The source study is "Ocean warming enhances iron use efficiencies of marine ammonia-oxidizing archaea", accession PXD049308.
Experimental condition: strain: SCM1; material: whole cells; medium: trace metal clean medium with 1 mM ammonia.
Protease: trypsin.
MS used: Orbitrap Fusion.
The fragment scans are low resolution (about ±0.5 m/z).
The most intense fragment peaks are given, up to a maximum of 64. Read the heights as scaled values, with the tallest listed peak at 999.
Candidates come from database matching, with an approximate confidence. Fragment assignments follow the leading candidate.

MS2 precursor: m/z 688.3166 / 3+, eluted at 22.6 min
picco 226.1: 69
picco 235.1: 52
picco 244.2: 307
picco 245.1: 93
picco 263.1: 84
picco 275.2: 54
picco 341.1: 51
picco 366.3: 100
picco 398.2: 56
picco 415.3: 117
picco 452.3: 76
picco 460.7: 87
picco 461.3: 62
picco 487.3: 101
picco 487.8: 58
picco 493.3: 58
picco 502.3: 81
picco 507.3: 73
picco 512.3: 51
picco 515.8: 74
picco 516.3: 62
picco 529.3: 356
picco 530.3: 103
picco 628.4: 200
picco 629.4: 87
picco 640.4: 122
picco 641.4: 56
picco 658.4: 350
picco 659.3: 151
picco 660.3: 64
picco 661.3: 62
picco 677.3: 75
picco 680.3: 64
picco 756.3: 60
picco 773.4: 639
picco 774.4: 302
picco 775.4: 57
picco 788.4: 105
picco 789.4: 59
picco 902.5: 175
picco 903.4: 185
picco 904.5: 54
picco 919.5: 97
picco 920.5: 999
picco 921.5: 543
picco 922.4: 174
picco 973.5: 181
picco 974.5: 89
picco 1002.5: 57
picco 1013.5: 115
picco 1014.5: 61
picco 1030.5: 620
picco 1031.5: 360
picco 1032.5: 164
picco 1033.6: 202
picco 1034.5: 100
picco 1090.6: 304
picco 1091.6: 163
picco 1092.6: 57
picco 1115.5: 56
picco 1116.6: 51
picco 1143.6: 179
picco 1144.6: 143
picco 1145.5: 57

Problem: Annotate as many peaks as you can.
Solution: 244.2 (y2) | 415.3 (y4) | 658.4 (y6) | 773.4 (y7) | 920.5 (y8) | 460.7 (y8^2) | 1033.6 (y9) | 1090.6 (y10) | 366.3 (b3) | 628.4 (b5) | 788.4 (b6) | 902.5 (b7) | 973.5 (b8) | 487.3 (b8^2) | 1030.5 (b9) | 515.8 (b9^2) | 1143.6 (b10) | 226.1 (y2-18) | 398.2 (y4-17) | 640.4 (y6-18) | 756.3 (y7-17) | 903.4 (y8-17) | 1013.5 (b9-17) | 529.3 (y5 or b4) | 629.4 (b5 isotope) | 659.3 (y6 isotope) | 774.4 (y7 isotope) | 789.4 (b6 isotope) | 904.5 (y8-17 isotope) | 921.5 (y8 isotope) | 974.5 (b8 isotope) | 1014.5 (b9-17 isotope) | 1031.5 (b9 isotope) | 1034.5 (y9 isotope) | 1091.6 (y10 isotope) | 1144.6 (b10 isotope)

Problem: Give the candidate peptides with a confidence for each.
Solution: LDHYVC(+57.02)NAGLFDENGNPK (very strong)

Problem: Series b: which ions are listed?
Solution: b3, b5, b6, b7, b8, b9 and b10.

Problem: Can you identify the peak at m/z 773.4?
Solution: mz=773.4; ion=y7; description=the last 7 residues (DENGNPK), charge 1+